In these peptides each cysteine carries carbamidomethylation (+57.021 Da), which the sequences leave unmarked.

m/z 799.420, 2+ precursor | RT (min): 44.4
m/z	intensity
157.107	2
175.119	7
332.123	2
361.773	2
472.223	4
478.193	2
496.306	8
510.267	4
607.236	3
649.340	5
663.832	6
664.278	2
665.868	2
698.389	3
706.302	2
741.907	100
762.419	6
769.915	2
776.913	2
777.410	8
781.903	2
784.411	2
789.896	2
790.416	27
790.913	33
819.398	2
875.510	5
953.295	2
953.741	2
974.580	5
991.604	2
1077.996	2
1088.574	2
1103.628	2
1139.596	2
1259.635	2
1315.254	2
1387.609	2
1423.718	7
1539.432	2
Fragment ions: 175.12 is y1 | 510.27 is y4 | 991.60 is y8 | 496.31 is y8++ | 698.39 is y11++ | 741.91 is y12++ | 478.19 is b4 | 607.24 is b5 | 706.30 is b6 | 1088.57 is b9 | 1423.72 is b12 | 157.11 is y1-H2O | 649.34 is y5-NH3 | 762.42 is y6-NH3 | 875.51 is y7-NH3 | 974.58 is y8-NH3 | 1103.63 is y9-NH3 | 332.12 is b3-H2O | 790.42 is prec-H2O++ | 790.91 is prec-NH3++
Candidate: DSFQEVILRTYAR
Conf.: confident
Lower-ranked matches: nothing close
Modifications: none; Molecular formula: C71H112N20O22; Calculated mass: 1596.8260 Da; Backbone bonds with an ion: 7 of 12; Precursor neutral mass: 1596.825 Da

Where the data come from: Recorded for this sample: run type: standard. Frag. method: HCD. The sample consists of synthetic peptides.